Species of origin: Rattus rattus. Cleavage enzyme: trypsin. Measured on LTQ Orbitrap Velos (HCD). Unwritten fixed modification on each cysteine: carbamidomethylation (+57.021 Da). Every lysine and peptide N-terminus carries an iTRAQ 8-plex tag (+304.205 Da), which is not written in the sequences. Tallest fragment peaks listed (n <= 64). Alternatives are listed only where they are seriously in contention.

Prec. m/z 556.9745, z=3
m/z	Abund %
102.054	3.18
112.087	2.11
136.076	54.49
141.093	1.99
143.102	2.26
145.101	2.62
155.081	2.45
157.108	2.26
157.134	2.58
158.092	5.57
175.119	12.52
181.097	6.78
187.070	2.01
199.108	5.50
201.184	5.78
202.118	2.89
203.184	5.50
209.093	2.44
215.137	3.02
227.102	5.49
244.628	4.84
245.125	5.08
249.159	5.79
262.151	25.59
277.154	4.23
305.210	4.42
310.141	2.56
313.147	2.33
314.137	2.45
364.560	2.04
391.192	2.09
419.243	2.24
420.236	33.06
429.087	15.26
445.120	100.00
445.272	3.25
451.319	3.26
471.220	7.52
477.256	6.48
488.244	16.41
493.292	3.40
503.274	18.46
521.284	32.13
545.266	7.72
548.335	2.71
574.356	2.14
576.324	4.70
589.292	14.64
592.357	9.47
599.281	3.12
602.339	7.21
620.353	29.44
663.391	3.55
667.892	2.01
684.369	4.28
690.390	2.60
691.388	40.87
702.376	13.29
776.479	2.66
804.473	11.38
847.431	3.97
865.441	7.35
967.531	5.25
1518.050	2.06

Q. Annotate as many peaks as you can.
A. 175.119 = y(1); 262.151 = y(2); 391.192 = y(3); 488.244 = y(4); 244.628 = y(4)++; 589.292 = y(5); 702.376 = y(6); 865.441 = y(7); 420.236 = b(1); 521.284 = b(2); 620.353 = b(3); 691.388 = b(4); 804.473 = b(5); 967.531 = b(6); 157.108 = y(1)-H2O; 158.092 = y(1)-NH3; 245.125 = y(2)-NH3; 471.220 = y(4)-NH3; 684.369 = y(6)-H2O; 847.431 = y(7)-H2O; 503.274 = b(2)-H2O; 602.339 = b(3)-H2O; 493.292 = a(2); 592.357 = a(3); 663.391 = a(4); 776.479 = a(5); 181.097 = int. TP-H2O; 199.108 = int. TP; 209.093 = int. PE-H2O; 215.137 = int. LT; 227.102 = int. PE; 249.159 = int. IY-CO; 277.154 = int. IY; 314.137 = int. PES; 102.054 = immonium E; 112.087 = immonium R-NH3; 136.076 = immonium Y; 305.210 = cleaved tag

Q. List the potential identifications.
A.
1. DTVAIYLTPESR (firm, 99%)

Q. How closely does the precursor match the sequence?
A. The m/z calculates to 556.9752, so the error is -1.2 ppm.